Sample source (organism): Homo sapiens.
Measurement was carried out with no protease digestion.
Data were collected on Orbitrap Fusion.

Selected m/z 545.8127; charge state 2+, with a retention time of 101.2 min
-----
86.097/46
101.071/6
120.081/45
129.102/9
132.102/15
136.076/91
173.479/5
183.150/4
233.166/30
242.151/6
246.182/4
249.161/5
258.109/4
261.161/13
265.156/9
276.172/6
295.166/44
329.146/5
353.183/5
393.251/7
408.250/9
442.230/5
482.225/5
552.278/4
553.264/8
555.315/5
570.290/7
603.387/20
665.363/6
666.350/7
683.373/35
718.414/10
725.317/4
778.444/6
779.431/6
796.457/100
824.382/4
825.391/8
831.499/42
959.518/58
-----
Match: QLQEALLYL
Confidence: 0.99
PTMs: none; Error: +3.5 ppm; Bond coverage: 5 of 8; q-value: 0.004; Protein: mRNA-decapping enzyme 1B (DCP1B, Q8IZD4); Precursor neutral mass: 1089.611 Da
Marked peaks:
| m/z | ion |
|---|---|
| 86.10 | immonium L/I |
| 101.07 | a1 |
| 132.10 | y1 |
| 136.08 | immonium Y |
| 242.15 | b2 |
| 258.11 | internal QE |
| 295.17 | y2 |
| 329.15 | internal QEA |
| 353.18 | b3-NH3 |
| 408.25 | y3 |
| 442.23 | internal LQEA |
| 482.23 | b4-NH3 |
| 552.28 | b5-H2O |
| 553.26 | b5-NH3 |
| 570.29 | b5 |
| 665.36 | b6-H2O |
| 666.35 | b6-NH3 |
| 683.37 | b6 |
| 778.44 | b7-H2O |
| 779.43 | b7-NH3 |
| 796.46 | b7 |
| 959.52 | b8 |